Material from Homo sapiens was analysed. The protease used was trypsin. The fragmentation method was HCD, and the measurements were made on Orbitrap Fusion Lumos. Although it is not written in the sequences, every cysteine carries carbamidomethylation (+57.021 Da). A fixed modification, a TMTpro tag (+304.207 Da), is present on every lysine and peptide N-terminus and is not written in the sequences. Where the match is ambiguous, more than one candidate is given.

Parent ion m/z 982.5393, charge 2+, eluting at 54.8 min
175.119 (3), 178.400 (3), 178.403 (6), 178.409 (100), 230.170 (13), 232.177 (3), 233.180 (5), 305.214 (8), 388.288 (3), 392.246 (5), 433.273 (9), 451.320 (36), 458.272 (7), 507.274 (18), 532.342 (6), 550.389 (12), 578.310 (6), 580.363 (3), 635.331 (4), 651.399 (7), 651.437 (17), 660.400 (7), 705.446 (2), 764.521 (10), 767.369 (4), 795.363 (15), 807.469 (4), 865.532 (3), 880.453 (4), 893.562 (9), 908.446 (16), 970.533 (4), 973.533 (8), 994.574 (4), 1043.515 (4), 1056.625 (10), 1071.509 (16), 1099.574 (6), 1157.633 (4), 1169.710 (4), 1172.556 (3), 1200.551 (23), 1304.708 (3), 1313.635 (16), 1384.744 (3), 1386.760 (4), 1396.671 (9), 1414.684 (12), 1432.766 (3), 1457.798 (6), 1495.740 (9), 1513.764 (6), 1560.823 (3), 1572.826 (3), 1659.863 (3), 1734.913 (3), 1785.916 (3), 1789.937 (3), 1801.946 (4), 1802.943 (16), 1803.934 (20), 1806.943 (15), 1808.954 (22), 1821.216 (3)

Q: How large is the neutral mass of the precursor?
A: The neutral mass is 1963.064 Da, from (m/z − 1.00728) × 2.

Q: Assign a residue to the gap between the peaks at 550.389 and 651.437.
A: It works out to 101.048, which fits threonine (T) (residue mass 101.048).

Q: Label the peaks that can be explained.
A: y(1) (451.320); b(8) (1200.551); b(2) (507.274); y(3) (651.437); b(9) (1313.635); b(7) (1071.509); b(6) (908.446); b(5) (795.363); b(10) (1414.684); y(2) (550.389); y(4) (764.521); y(6) (1056.625); b(11)-H2O (1495.740); b(10)-H2O (1396.671); y(5) (893.562); whole tag (305.214); parent-H2O++ (973.533); b(11) (1513.764); y(10) (1457.798); b(3) (578.310); b(1) (392.246); y(9) (1386.760); a(7) (1043.515); b(4) (635.331); y(7) (1169.710); a(5) (767.369); a(6) (880.453); a(8) (1172.556); y(11) (1572.826)

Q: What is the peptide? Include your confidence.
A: SDAGCLYELTVK (99%)

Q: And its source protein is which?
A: F-box only protein 2 (FBXO2, Q9UK22), residues 211 to 222.

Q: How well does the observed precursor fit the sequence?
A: The m/z should be 982.5364 in theory, so the error is +3.0 ppm.

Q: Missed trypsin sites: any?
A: No missed cleavages.

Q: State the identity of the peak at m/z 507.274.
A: m/z 507.274 is labelled b(2), which refers to the first 2 residues (SD), charge 1+.